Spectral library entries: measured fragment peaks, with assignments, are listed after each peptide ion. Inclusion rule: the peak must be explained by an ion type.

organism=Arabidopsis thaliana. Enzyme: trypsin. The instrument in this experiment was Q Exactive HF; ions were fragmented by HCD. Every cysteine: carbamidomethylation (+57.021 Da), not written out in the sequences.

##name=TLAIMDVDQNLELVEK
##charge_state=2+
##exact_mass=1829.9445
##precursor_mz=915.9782
mass/charge	Height	assignment
286.176	1.000	b3+
215.139	0.563	b2+
1432.700	0.474	y12+
1301.655	0.417	y11+
187.144	0.344	a2+
1087.564	0.321	y9+
276.154	0.182	y2+
399.262	0.163	b4+
488.305	0.146	y4+
1186.628	0.136	y10+
371.265	0.114	a4+
617.349	0.112	y5+
147.113	0.096	y1+
972.537	0.096	y8+
1545.783	0.096	y13+
157.134	0.095	int LA-CO
375.224	0.092	y3+
185.129	0.088	int LA
1616.816	0.084	y14+
258.145	0.080	y2-H2O+
360.158	0.076	int IMD
730.432	0.075	y6+
844.475	0.074	y7+
129.102	0.071	y1-H2O+
431.195	0.039	int AIMD
381.253	0.033	b4-H2O+
645.323	0.031	b6+
512.285	0.027	b5-H2O+
130.086	0.026	y1-NH3+
Chance of being right: 99%

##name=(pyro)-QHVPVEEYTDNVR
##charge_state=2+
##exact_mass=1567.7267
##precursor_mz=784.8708
mass/charge	Height	assignment
249.098	1.000	b2+
1221.575	0.836	y10+
348.166	0.583	b3+
611.291	0.201	y10++
1025.452	0.157	y8+
320.171	0.148	a3+
221.103	0.088	a2+
896.407	0.081	y7+
169.134	0.076	int VP-CO
388.230	0.072	y3+
767.370	0.068	y6+
197.128	0.057	int VP
604.308	0.041	y5+
544.288	0.040	b5+
660.825	0.039	y11++
445.218	0.039	b4+
326.172	0.039	int PVE
455.215	0.036	int PVEE
1320.645	0.028	y11+
503.257	0.026	y4+
175.119	0.023	y1+
516.294	0.023	a5+
1204.554	0.012	y10-NH3+
1203.564	0.012	y10-H2O+
602.291	0.012	y10-H2O++
Chance of being right: 99%

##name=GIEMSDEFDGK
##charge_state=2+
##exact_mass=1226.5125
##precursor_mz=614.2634
mass/charge	Height	assignment
143.118	1.000	a2+
129.102	0.462	y1-H2O+
171.113	0.417	b2+
797.324	0.355	y7+
928.366	0.310	y8+
1057.410	0.300	y9+
300.155	0.188	b3+
120.081	0.181	immonium F
147.113	0.122	y1+
319.161	0.100	y3+
102.055	0.098	immonium E
204.133	0.080	y2+
710.298	0.080	y6+
130.086	0.078	y1-NH3+
595.270	0.070	y5+
466.223	0.064	y4+
Chance of being right: 99%